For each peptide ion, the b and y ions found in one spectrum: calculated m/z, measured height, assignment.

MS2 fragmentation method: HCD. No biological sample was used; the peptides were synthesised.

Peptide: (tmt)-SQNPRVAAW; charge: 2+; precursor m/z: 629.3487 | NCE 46
205.097	19 <y1+>
276.134	7 <y2+>
317.202	21 <b1+>
406.732	16 <b5++>
445.261	43 <b2+>
456.267	3 <b6++>
491.785	2 <b7++>
559.304	100 <b3+>
602.341	3 <y5+>
656.357	10 <b4+>
699.394	20 <y6+>
812.458	1 <b5+>
813.437	4 <y7+>
941.495	4 <y8+>

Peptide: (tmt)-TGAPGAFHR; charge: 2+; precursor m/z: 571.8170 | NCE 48
175.119	100 <y1+>
312.178	16 <y2+>
331.218	22 <b1+>
388.239	37 <b2+>
459.276	74 <b3+>
530.283	5 <y4+>
556.329	5 <b4+>
587.305	6 <y5+>
613.351	41 <b5+>
684.388	52 <b6+>
755.395	5 <y7+>
812.416	12 <y8+>
831.456	8 <b7+>

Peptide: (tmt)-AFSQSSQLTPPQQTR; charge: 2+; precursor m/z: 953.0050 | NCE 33
175.119	20 <y1+>
276.167	4 <y2+>
301.207	40 <b1+>
404.225	8 <y3+>
448.276	28 <b2+>
535.308	16 <b3+>
629.337	12 <y5+>
663.366	20 <b4+>
726.389	100 <y6+>
750.398	12 <b5+>
827.437	20 <y7+>
837.430	8 <b6+>
940.521	12 <y8+>
965.489	20 <b7+>
1068.580	4 <y9+>
1078.573	20 <b8+>
1155.612	8 <y10+>
1179.621	36 <b9+>
1242.644	8 <y11+>
1457.734	8 <y13+>
1604.803	4 <y14+>

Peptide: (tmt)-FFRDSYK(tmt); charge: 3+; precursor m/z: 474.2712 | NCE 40
270.173	1 <y2++>
340.708	14 <b3++>
376.276	100 <y1+>
377.239	58 <b1+>
398.221	31 <b4++>
441.737	6 <b5++>
449.253	3 <y5++>
522.787	9 <y6++>
524.307	36 <b2+>
539.339	43 <y2+>
626.371	42 <y3+>
680.408	2 <b3+>
741.398	28 <y4+>
795.435	3 <b4+>
882.467	2 <b5+>
1045.530	3 <b6+>

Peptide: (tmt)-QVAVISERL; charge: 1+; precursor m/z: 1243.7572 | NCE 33
288.203	34 <y2+>
358.229	31 <b1+>
417.246	5 <y3+>
457.297	37 <b2+>
504.278	8 <y4+>
528.334	71 <b3+>
617.362	7 <y5+>
627.403	100 <b4+>
716.430	6 <y6+>
740.487	80 <b5+>
787.467	9 <y7+>
827.519	23 <b6+>
956.561	28 <b7+>
1112.662	30 <b8+>

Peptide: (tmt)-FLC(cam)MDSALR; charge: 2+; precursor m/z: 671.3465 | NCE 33
175.119	49 <y1+>
288.203	3 <y2+>
377.239	32 <b1+>
446.272	100 <y4+>
490.323	22 <b2+>
650.353	24 <b3+>
692.340	4 <y6+>
781.394	8 <b4+>
852.370	14 <y7+>
896.421	79 <b5+>
965.454	35 <y8+>
983.453	19 <b6+>
1054.490	41 <b7+>
1167.574	24 <b8+>